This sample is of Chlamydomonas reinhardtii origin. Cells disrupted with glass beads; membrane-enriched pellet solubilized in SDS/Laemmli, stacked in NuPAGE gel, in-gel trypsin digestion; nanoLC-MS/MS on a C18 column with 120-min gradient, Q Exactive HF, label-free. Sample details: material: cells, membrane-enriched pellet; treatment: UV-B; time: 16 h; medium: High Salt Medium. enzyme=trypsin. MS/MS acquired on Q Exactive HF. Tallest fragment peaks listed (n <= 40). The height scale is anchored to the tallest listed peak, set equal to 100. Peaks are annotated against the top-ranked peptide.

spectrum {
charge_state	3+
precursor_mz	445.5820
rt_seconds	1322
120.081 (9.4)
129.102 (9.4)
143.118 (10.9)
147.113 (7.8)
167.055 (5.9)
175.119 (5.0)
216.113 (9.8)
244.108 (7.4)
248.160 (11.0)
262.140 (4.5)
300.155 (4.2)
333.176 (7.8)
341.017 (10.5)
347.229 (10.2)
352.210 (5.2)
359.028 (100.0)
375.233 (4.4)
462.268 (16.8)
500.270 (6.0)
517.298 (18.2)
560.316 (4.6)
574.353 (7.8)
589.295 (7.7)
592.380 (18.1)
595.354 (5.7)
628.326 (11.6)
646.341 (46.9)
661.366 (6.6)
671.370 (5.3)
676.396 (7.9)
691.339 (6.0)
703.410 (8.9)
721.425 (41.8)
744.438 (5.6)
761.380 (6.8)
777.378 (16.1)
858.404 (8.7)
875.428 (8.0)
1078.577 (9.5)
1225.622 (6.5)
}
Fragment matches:
imm(F)	120.081
y(1)-H2O	129.102
y(1)	147.113
y(2)	248.160
y(3)	347.229
b(4)	500.270
y(5)	574.353
y(6)-NH3	671.370
b(6)	761.380
b(7)-NH3	858.404
b(7)	875.428
Candidate sequences:
- KLEEFNNLVTK | very strong, 99%
Chemical formula: C60H99N15O19
Calculated mass: 1333.7242 Da
Error: +0.0 ppm
Intensity explained: 18%
Protein: Uncharacterized protein (CHLRE_16g680000v5, A8J3U9)
Protein positions: 217-227
Protein's organism: Chlamydomonas reinhardtii